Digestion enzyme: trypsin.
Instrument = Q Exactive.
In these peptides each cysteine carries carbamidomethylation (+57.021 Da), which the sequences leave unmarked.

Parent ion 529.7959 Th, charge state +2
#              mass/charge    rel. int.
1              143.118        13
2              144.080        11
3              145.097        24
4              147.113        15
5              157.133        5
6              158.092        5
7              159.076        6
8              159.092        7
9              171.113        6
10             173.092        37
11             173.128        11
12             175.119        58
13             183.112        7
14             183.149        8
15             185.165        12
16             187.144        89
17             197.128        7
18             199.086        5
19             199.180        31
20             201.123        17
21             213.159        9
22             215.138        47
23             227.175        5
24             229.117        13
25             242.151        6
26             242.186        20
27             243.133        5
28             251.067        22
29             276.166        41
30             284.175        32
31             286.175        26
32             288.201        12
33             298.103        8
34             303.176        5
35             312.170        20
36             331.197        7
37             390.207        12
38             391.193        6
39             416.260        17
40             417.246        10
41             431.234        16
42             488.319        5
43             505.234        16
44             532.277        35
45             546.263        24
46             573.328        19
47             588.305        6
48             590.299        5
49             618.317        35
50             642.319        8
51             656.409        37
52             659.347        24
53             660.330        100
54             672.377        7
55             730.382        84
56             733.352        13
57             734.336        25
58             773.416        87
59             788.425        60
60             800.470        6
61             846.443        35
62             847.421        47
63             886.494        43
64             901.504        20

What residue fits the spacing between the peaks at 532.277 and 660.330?
The peaks are 128.053 apart, matching glutamine (Q) with residue mass 128.059.

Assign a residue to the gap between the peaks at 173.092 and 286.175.
With a residue mass of 113.084, leucine or isoleucine (L/I) matches the gap of 113.083.

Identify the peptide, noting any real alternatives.
1. TALIQDIER - secure, 99%

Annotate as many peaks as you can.
145.10 (a2), 158.09 (y1-17), 173.09 (b2), 175.12 (y1), 286.18 (b3), 417.25 (y3), 532.28 (y4), 642.32 (y5-18), 660.33 (y5), 773.42 (y6), 886.49 (y7)

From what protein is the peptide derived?
Semaphorin-4G (SEMA4G, Q9NTN9), residues 544 to 552.

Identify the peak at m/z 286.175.
Identity of m/z 286.175: b3 - the first 3 residues (TAL), charge 1+.

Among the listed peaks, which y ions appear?
y1, y3, y4, y5, y6 and y7.